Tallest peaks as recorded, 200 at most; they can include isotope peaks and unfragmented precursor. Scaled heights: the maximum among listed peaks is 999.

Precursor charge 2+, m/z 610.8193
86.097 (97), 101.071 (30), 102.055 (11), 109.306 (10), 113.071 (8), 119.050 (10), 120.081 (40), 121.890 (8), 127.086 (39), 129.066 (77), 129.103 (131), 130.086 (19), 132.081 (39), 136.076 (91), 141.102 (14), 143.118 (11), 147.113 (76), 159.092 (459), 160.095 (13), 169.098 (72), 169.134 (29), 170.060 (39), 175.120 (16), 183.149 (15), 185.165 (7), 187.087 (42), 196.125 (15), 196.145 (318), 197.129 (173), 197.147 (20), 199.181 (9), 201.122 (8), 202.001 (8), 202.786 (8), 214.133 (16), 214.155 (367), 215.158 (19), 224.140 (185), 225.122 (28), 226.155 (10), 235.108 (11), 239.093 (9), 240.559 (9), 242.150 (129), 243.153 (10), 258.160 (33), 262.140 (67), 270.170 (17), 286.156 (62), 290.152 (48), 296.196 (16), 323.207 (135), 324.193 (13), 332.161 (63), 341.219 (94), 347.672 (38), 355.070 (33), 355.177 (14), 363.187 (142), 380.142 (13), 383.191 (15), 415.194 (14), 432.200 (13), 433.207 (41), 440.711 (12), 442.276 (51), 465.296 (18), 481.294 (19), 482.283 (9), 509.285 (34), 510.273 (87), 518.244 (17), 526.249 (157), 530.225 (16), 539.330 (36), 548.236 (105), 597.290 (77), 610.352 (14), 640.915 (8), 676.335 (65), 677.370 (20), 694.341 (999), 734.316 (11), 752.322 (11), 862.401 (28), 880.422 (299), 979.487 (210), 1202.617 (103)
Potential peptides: {"QIVWPAYTDK": 0.99}
Mods: none | Elemental formula: C58H85N13O16 | Calculated mass: 1219.6237 Da | Precursor mass error: +0.3 ppm | Intensity explained: 76% | Bonds covered: 8 of 9 | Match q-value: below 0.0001 | Source protein: Small secreted protein (BJF96_g6691, A0A2J8D9Z8) | Protein positions: 117-126 | Protein's organism: Verticillium dahliae | Order taken from the database: Q1-I2
Ion assignments:
86.097 imm(L/I)
101.071 a1
129.103 y1-H2O
130.086 y1-NH3
136.076 imm(Y)
141.102 PA-CO internal
147.113 y1
159.092 imm(W)
160.095 imm(W) iso1
169.098 PA internal
214.155 a2
215.158 a2 iso1
224.140 b2-H2O
225.122 b2-NH3
235.108 AY internal
242.150 b2
243.153 b2 iso1
258.160 VW-CO internal
262.140 y2
286.156 VW internal
323.207 b3-H2O
324.193 b3-NH3
332.161 PAY internal
341.219 b3
347.672 y6^2
355.177 WPA internal
363.187 y3
380.142 YTD internal
432.200 y7-NH3^2
433.207 PAYT internal
440.711 y7^2
509.285 b4-H2O
510.273 b4-NH3
526.249 y4
548.236 PAYTD internal
597.290 y5
676.335 y6-H2O
677.370 b6-H2O
694.341 y6
862.401 y7-H2O
880.422 y7
979.487 y8

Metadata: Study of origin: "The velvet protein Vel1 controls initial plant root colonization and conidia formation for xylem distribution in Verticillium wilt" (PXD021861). The sample originates from Verticillium dahliae JR2. The study characterises the four velvet proteins of the plant-pathogenic fungus Verticillium dahliae (Vel1, Vel2, Vel3, Vos1) in development, secondary metabolism and tomato infection. For the proteomics part, GFP-tagged velvet proteins were affinity-purified from vegetative mycelium with GFP-Trap beads and compared with free GFP and wild-type controls to find interaction partners. The protein sample was treated with trypsin for digestion. The data come from Q Exactive HF. Fragment m/z values are singly charged equivalents where a charge could be assigned, and as recorded otherwise.